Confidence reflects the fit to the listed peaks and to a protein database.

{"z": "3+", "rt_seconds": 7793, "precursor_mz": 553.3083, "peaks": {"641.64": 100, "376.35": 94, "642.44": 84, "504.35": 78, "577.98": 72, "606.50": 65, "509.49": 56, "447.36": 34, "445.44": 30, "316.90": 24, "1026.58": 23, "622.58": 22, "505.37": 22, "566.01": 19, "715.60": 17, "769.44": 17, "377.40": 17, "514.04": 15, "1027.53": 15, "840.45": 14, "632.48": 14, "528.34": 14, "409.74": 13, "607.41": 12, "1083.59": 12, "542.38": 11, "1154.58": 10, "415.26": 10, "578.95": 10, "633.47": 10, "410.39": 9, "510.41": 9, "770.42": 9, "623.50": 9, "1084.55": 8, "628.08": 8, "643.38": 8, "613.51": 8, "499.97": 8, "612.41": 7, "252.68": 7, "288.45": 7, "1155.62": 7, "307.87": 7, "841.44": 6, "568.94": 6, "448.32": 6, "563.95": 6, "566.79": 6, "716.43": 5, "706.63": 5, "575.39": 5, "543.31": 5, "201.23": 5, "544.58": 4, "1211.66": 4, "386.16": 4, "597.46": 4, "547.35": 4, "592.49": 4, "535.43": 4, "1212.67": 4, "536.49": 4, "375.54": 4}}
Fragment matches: [(376.35, "y1"), (447.36, "y2"), (504.35, "y3"), (252.68, "y3 2+"), (575.39, "y4"), (288.45, "y4 2+"), (632.48, "y5"), (316.90, "y5 2+"), (409.74, "y6 2+"), (445.44, "y7 2+"), (509.49, "y8 2+"), (566.01, "y9 2+"), (622.58, "y10 2+"), (715.60, "y12 2+"), (415.26, "b4"), (528.34, "b5"), (769.44, "b7"), (840.45, "b8"), (1026.58, "b9"), (514.04, "b9 2+"), (1083.59, "b10"), (542.38, "b10 2+"), (1154.58, "b11"), (577.98, "b11 2+"), (1211.66, "b12"), (606.50, "b12 2+"), (641.64, "b13 2+"), (706.63, "y12-H2O 2+"), (568.94, "b11-H2O 2+"), (597.46, "b12-H2O 2+"), (201.23, "a2"), (547.35, "precursor-H2O 3+"), (377.40, "y1 isotope"), (448.32, "y2 isotope"), (505.37, "y3 isotope"), (770.42, "b7 isotope"), (841.44, "b8 isotope"), (1027.53, "b9 isotope"), (1084.55, "b10 isotope"), (1155.62, "b11 isotope"), (1212.67, "b12 isotope")]
Peptide call: DLGELLQAWGAGAK(+229.16), near certain, 99%
Mods: a TMT 6/10/11-plex tag on K14 | Molecular formula: C72[13C]4H121N18[15N]O22 | Monoisotopic mass: 1656.9038 Da | Protein: Coiled-coil domain-containing protein 22 (CCDC22, O60826) | Position in protein: 271-284 | Neutral mass: 1656.903 Da | Order not fixed by the main ion series: D1-L2, G3-E4

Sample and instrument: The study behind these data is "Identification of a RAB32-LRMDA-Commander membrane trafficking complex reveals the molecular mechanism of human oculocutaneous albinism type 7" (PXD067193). Organism(s): Homo sapiens. Conditions of this sample: material: GFP-trap pulldown from cultured cells; treatment: GFP-trap pull-down; method: TMT 10plex, high-pH fractionated, SPS-MS3, Proteome Discoverer result file. Proteins were proteolysed with trypsin. Fragmented using CID. Fragments were measured at unit resolution, so match them within 0.5 m/z.